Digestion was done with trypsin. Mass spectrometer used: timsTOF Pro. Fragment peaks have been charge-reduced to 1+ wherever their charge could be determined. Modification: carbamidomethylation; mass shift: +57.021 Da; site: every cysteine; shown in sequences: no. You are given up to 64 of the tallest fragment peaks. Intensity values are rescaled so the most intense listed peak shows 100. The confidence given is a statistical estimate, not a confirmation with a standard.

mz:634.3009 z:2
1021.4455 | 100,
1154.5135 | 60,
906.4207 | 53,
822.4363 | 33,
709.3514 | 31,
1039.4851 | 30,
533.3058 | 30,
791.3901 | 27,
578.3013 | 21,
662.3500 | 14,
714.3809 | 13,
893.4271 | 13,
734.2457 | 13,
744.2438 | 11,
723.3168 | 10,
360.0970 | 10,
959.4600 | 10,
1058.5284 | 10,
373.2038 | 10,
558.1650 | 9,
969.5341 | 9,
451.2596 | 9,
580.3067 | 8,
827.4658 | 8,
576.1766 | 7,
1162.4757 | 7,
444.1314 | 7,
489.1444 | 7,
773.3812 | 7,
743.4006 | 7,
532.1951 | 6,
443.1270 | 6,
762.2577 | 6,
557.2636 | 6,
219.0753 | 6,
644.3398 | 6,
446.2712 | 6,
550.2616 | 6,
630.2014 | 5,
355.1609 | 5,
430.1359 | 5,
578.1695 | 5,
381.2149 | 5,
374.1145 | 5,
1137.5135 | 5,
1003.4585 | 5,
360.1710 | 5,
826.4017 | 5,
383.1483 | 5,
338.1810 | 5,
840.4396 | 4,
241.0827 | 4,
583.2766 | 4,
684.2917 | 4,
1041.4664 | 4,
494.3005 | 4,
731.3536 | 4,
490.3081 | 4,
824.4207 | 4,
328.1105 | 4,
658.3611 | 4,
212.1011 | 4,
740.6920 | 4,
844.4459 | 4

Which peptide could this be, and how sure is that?
IDGCLEELYR
ID confidence: confident

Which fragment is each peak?
* 338.1810 = y2
* 451.2596 = y3
* 580.3067 = y4
* 709.3514 = y5
* 822.4363 = y6
* 1039.4851 = y8
* 1154.5135 = y9

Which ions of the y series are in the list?
y2, y3, y4, y5, y6, y8 and y9.